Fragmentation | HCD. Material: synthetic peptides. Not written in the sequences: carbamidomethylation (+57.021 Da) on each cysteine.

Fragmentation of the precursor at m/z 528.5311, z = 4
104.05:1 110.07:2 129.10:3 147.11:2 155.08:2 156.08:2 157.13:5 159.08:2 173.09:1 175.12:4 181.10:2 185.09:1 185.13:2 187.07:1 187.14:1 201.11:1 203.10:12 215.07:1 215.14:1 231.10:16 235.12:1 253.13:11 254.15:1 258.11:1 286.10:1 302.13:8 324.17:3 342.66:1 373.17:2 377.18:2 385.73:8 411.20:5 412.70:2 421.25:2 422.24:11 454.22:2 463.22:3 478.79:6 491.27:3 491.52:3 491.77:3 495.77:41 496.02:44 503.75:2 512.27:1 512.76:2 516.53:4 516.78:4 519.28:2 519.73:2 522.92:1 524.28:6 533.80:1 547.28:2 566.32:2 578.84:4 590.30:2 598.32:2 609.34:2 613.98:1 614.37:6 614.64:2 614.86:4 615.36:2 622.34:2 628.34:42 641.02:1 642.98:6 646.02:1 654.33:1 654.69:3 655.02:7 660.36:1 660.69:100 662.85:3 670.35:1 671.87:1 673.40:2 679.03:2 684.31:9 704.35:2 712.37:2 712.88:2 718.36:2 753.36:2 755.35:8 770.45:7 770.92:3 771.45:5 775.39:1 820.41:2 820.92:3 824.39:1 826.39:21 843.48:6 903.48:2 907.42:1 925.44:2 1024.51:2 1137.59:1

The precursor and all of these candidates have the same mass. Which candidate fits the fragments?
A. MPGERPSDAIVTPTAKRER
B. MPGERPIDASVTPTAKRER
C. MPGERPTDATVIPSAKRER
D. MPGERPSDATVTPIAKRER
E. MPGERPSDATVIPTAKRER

Pick C, MPGERPTDATVIPSAKRER.

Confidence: 99%
Identified fragments: 175.12 [y(1)]; 843.48 [y(7)]; 422.24 [y(7)^2+]; 478.79 [y(8)^2+]; 578.84 [y(10)^2+]; 614.37 [y(11)^2+]; 671.87 [y(12)^2+]; 770.92 [y(14)^2+]; 566.32 [y(15)^3+]; 609.34 [y(16)^3+]; 628.34 [y(17)^3+]; 660.69 [y(18)^3+]; 495.77 [y(18)^4+]; 519.73 [b(10)-H2O^2+]; 718.36 [b(14)-NH3^2+]; 753.36 [b(15)-H2O^2+]; 201.11 [a(2)]; 524.28 [precursor-NH3^4+]; 104.05 [imm(M)]; 496.02 [y(18)^4+ iso1]